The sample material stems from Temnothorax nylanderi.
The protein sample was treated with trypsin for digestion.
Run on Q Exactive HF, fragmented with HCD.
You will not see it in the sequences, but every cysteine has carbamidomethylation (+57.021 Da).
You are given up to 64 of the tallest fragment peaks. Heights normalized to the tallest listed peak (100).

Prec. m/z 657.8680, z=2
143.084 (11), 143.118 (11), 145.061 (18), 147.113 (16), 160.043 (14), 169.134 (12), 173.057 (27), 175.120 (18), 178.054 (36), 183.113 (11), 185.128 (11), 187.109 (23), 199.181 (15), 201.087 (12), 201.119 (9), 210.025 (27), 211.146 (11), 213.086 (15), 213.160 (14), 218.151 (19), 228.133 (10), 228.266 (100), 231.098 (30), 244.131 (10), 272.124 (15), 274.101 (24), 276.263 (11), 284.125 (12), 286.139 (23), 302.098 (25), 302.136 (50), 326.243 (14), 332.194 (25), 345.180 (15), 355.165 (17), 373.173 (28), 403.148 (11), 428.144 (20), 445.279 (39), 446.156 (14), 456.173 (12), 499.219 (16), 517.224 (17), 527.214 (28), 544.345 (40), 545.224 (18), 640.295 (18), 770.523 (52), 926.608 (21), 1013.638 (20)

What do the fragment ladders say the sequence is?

The precursor has m/z 657.8680 and charge 2+, which gives a neutral mass of 1313.721 Da.

y ladder, read from the C-terminal end, beginning with water plus a proton (19.018):
y1 147.113: +128.095 = K
y2 218.151: +71.038 = A
y3 332.194: +114.043 = N
y4 445.279: +113.085 = L/I
y5 544.345: +99.066 = V
y7 770.523: +226.178 = a gap consistent with L/I + L/I
y ion 926.608: +156.085 = a gap that fits R, or G + V (order open)
y ion 1013.638: +87.030 = S
Last y ion to MH+: 301.09 = a gap that fits D + W (order open)

The b ladder begins at 1.007 (a proton) and is read from the N-terminus:
b2 173.057: +172.050 = a gap that fits D + G (order open)
b3 302.098: +129.041 = E
b5 446.156: +144.058 = a gap that fits G + S (order open)
b6 545.224: +99.068 = V

b 446.156 plus y 926.608 differs from the neutral mass plus two protons by 57.03 = G

Reading, N- to C-terminus: <gap 172.050>ESGV<gap 226.178>VLNAK (unresolved stretches are given as masses). Any L could be I.

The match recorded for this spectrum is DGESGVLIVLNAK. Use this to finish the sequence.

DG accounts for the 172.050 gap (calc. 172.048).
LI accounts for the 226.178 gap (calc. 226.168).
The whole peptide comes to 1313.719 Da, against 1313.721 measured.

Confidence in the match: 99%
Annotated peaks: y1 +K 147.11 | y2 +A 218.15 | y3 +N 332.19 | y4 +L 445.28 | y5 +V 544.35 | y7 +LI 770.52 | y9 +GV 926.61 | y10 +S 1013.64 | b2 +DG 173.06 | b3 +E 302.10 | b5 +SG 446.16 | b6 +V 545.22 | b5-H2O 428.14 | b6-H2O 527.21 | b7-H2O 640.30 | a2 145.06 | a3 274.10 | a6 517.22 | int SGV 244.13 | int VLI 326.24 | int ESGV 373.17